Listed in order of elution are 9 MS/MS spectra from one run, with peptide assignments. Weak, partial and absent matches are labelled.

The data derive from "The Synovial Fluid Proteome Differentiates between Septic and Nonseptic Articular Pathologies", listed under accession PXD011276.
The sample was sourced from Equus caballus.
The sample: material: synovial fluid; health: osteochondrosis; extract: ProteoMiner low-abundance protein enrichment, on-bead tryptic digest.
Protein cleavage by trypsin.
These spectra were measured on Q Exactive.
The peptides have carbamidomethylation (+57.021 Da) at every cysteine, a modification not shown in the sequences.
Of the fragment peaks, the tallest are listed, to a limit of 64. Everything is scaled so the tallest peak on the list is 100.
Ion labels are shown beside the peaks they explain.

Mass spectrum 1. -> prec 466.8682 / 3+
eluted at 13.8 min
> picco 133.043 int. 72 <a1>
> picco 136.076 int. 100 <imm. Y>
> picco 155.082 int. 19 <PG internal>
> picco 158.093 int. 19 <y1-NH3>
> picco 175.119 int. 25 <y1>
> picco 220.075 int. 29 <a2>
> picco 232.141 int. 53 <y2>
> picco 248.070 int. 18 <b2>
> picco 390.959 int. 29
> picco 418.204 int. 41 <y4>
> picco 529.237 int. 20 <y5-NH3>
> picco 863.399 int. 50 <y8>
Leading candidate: CSCKPGYQGEGR
Reliability: fairly confident

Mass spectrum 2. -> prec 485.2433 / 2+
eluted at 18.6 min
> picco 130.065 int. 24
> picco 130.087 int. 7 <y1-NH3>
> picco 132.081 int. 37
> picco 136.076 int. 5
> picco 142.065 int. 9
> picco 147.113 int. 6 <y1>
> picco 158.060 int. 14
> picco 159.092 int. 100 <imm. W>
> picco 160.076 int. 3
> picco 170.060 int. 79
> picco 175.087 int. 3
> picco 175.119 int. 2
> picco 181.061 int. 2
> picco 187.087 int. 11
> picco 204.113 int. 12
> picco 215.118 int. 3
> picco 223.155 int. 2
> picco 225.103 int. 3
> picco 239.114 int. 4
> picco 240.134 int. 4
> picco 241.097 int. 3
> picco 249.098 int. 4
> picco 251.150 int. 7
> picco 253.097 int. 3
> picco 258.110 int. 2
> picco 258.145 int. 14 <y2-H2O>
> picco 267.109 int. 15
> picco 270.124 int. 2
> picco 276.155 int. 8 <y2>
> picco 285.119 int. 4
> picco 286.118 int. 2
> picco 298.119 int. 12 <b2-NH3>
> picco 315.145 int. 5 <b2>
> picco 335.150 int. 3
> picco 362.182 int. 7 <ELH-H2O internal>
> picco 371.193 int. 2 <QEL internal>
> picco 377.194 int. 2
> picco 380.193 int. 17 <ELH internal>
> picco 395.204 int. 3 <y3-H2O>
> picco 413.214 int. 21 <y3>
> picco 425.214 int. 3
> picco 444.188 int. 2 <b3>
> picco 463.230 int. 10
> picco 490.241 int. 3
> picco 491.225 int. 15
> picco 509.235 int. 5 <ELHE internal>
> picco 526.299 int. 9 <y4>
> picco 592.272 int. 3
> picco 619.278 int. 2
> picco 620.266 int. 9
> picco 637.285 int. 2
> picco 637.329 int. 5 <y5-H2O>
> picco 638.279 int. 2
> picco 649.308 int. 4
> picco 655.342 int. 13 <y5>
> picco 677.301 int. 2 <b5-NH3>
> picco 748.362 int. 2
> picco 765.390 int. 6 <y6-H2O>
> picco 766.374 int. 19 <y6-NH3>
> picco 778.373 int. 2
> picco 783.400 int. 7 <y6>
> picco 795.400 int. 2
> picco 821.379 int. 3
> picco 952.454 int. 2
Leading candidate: WQELHEK
Reliability: confident

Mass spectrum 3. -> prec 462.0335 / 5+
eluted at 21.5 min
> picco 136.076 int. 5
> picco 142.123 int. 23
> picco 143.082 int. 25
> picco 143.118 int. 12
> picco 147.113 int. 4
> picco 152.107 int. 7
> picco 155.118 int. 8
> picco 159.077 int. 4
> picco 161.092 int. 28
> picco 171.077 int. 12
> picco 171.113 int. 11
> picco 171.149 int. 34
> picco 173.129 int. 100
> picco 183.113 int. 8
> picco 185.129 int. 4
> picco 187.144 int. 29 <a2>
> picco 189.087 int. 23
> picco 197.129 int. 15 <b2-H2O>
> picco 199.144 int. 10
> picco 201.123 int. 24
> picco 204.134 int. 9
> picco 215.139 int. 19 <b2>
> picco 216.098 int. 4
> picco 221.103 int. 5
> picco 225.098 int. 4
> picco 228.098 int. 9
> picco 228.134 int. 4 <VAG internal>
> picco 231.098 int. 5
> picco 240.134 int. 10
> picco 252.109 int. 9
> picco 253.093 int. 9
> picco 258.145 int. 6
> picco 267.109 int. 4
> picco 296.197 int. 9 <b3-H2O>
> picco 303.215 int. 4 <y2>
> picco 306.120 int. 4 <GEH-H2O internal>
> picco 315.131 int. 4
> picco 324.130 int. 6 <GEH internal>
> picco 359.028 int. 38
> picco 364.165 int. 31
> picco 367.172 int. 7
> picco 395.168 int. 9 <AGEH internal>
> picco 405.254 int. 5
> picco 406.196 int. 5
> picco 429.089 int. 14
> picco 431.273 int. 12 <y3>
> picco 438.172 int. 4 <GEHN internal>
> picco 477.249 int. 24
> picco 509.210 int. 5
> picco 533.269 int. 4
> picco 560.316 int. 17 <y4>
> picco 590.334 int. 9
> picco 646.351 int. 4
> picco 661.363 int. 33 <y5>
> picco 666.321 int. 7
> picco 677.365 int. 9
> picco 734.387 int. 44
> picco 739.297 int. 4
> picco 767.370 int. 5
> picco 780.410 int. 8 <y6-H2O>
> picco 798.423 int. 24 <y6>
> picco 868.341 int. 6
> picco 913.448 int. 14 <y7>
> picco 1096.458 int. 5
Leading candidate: ITVVAGEHNTEEIDHTEQKR
Reliability: fairly confident
Further peaks fit a co-eluting peptide: STGSIICGK, charge 2, m/z 461.74; its peaks: y1 147.113, b2 189.087, y2 204.134, y3 364.165, y4 477.249, y5 590.334, y6 677.365, y7 734.387

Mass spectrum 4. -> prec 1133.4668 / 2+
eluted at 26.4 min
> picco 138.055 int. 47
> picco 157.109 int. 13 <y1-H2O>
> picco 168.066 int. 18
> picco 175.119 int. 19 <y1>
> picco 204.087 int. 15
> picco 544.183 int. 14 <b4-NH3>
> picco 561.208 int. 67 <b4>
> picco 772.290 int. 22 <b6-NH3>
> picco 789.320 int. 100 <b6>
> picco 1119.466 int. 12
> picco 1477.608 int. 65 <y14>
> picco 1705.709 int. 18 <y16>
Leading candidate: RCEDLDGVICGGHGTCSCGR
Reliability: tentative

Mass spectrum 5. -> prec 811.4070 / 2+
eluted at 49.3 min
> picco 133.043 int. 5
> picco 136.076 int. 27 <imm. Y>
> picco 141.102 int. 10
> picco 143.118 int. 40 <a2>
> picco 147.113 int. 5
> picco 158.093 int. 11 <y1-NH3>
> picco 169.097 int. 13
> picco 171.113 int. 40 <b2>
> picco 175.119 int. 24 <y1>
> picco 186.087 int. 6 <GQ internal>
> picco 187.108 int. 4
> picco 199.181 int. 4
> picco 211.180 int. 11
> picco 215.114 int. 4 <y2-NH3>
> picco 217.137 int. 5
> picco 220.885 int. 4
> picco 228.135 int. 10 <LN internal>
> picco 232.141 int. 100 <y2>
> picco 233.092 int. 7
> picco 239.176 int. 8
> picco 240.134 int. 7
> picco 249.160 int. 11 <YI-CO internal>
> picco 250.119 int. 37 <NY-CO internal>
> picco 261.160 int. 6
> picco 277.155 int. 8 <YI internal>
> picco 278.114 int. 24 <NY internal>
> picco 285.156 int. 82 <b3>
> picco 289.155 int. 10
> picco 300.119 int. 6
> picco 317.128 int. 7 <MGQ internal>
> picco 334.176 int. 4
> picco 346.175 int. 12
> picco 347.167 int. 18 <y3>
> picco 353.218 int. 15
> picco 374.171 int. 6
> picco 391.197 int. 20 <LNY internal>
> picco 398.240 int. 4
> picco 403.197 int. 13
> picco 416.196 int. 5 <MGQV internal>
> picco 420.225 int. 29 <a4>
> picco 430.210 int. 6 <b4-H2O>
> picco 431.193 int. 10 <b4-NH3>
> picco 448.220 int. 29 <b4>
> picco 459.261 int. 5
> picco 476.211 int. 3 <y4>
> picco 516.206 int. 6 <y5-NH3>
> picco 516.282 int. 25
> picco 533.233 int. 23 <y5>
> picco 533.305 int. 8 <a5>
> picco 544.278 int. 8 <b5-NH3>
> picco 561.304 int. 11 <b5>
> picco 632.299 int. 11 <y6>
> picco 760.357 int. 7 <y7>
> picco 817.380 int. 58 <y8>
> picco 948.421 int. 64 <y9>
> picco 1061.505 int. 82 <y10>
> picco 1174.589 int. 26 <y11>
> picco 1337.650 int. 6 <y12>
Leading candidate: GLNYIIMGQVGEDGR
Reliability: confident

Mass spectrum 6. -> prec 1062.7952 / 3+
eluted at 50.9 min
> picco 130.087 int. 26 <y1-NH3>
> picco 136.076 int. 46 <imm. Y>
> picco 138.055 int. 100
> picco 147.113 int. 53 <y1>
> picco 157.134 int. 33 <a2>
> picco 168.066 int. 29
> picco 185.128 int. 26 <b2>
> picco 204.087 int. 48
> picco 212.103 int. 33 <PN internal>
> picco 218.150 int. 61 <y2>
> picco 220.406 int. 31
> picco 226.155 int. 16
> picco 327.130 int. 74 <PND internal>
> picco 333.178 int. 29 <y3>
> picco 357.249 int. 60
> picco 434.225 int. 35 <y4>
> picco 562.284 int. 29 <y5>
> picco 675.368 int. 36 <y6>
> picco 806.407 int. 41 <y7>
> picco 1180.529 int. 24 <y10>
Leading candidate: ALTYENWGSGEPNDANSAEDCVMLQTDAK
Reliability: fairly confident

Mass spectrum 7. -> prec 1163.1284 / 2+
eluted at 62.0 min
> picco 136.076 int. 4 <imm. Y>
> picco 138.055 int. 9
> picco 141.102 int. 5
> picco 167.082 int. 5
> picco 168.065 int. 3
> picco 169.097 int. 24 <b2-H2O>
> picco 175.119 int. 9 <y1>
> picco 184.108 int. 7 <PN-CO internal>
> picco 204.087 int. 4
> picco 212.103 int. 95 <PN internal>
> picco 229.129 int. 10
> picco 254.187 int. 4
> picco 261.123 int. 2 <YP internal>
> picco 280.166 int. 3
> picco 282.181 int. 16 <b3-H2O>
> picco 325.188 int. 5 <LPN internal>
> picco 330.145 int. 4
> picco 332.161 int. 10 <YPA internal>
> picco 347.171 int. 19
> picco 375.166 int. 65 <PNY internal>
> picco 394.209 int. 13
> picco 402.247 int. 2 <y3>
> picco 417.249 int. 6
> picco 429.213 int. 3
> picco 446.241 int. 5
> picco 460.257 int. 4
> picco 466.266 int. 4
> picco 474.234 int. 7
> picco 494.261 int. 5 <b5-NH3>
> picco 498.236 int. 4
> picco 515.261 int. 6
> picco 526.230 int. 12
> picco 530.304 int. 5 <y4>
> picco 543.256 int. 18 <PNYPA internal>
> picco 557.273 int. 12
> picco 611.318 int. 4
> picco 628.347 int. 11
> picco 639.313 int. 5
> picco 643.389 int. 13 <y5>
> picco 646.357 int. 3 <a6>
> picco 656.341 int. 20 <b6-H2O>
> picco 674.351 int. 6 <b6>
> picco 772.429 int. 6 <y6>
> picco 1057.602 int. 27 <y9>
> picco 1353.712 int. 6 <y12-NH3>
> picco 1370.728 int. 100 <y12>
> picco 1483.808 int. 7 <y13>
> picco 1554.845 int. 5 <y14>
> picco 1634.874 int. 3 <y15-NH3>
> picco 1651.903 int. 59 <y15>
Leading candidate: VSLPNYPAIPTDATLELQNLR
Reliability: confident

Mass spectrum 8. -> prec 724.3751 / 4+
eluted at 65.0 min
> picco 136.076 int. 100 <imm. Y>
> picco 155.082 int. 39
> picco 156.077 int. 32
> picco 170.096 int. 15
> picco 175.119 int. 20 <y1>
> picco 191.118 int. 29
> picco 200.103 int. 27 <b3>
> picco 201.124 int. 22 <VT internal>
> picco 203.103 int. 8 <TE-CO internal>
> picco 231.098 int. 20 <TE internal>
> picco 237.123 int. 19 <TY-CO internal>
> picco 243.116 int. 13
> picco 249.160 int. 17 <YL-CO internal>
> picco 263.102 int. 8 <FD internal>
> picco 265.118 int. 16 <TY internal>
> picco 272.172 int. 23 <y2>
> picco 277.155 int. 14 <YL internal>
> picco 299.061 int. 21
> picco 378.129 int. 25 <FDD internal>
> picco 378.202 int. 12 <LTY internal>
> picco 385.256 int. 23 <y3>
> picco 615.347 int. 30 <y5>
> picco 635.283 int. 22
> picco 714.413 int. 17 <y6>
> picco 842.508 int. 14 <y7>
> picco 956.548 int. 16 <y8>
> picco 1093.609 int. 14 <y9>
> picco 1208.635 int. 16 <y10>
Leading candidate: AGAFDDLTELTYLYLDHNKVTELPR
Reliability: fairly confident

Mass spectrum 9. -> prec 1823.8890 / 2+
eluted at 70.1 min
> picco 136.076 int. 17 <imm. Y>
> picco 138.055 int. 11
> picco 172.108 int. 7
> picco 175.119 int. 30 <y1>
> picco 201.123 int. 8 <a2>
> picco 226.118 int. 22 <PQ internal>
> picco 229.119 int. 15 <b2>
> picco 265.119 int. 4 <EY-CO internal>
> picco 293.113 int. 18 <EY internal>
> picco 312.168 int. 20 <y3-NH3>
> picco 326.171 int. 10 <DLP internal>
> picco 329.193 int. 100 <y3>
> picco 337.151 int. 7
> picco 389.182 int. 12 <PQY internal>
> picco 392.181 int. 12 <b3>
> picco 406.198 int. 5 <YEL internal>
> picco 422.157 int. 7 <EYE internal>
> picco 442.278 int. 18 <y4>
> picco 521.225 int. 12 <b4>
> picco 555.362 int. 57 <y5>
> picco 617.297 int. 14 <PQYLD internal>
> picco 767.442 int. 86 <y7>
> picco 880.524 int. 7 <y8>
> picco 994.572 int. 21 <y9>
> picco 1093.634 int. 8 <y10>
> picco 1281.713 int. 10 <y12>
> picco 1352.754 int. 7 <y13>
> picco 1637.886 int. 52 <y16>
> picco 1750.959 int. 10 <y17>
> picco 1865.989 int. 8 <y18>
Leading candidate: VEYELSEEGDEPQYLDLPSTATSVNIPDLLPGR
Reliability: confident